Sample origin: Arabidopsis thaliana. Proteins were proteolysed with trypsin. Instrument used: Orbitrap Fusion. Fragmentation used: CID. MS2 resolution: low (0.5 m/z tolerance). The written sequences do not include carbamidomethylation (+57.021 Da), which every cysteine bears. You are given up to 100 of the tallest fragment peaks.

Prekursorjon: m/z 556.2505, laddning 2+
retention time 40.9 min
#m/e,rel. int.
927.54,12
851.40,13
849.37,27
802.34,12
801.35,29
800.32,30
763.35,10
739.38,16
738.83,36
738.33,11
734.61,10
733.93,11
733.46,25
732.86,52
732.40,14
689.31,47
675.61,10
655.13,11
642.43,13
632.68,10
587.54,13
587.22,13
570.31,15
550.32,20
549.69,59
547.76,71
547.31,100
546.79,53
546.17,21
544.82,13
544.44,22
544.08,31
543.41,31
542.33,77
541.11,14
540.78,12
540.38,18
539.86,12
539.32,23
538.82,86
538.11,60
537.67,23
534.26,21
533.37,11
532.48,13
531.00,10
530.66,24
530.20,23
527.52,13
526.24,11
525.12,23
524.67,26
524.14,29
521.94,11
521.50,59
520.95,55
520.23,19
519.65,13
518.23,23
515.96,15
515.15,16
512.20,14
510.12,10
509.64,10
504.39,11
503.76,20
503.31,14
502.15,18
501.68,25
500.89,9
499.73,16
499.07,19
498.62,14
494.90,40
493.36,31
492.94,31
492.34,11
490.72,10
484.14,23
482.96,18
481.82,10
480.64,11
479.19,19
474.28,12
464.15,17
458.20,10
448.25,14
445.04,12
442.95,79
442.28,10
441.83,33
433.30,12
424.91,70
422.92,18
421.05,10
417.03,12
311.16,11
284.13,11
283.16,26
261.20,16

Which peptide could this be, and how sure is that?
M(ox)DCFPALNK (99%)

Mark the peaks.
261.20	y2
422.92	b3
542.33	y5
543.41	y5 isotope
547.31	prec-H2O++
689.31	y6
738.33	b6
849.37	y7
851.40	b7

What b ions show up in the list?
b3, b6 and b7.